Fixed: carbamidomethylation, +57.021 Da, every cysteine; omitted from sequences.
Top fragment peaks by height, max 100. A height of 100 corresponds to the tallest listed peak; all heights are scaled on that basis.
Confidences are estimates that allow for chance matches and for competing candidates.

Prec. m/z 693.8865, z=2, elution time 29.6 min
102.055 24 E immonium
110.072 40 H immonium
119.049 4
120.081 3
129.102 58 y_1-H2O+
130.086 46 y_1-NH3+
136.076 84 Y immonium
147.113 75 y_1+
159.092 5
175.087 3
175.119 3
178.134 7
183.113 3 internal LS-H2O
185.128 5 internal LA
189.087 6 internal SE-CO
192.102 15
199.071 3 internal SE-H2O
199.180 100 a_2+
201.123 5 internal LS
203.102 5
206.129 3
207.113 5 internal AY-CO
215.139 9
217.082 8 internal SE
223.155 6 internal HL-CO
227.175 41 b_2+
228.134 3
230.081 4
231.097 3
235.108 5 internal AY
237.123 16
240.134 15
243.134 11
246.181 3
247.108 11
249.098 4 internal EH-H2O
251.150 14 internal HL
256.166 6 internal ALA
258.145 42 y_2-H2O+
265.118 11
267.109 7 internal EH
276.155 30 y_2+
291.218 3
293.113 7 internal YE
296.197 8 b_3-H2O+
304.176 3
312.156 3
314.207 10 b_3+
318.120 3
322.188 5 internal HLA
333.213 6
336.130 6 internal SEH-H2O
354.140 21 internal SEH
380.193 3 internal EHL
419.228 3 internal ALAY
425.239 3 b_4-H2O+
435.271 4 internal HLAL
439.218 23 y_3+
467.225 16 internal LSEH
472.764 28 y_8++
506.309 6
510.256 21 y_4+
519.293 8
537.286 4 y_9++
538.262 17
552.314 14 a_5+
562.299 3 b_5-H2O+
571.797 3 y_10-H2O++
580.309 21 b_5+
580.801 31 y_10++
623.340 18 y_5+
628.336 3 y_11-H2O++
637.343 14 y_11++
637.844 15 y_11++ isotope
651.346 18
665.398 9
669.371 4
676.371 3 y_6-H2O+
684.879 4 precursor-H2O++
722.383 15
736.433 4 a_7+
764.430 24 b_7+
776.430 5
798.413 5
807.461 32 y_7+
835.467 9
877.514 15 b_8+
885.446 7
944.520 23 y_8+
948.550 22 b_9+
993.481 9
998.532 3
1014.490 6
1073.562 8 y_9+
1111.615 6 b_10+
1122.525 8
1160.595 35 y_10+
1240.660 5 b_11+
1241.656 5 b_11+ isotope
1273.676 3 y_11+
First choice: LLSEHLALAYEK
Probability: 0.90
Lower-ranked matches: LLSEHALLAYEK - 0.05
The order of two neighbouring residues is in doubt.
Formula: C64H103N15O19; Monoisotopic mass: 1385.7555 Da; Error: +2.1 ppm; Intensity explained: 80%; Bond coverage: 10 of 11; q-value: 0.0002; Species: Acetivibrio thermocellus; Measured neutral mass: 1385.758 Da; Order taken from the database: L6-A7
Likely also present: YTEGCSGIWSVK (2+), giving y_2+ 246.181, b_2+ 265.118, y_3+ 333.213, y_4+ 519.293, y_7+ 776.430, y_9+ 993.481, y_10+ 1122.525

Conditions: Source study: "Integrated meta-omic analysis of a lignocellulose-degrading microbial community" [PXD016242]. Conditions of this sample: organism: SEM1b microbial consortium (Ruminiclostridium thermocellum, Coprothermobacter proteolyticus, Methanothermobacter thermautotrophicus and others); material: cells from culture; medium: spruce cellulose medium; time: 23 h. The protein sample was treated with trypsin for digestion. Note that the data were acquired on Q Exactive with HCD fragmentation.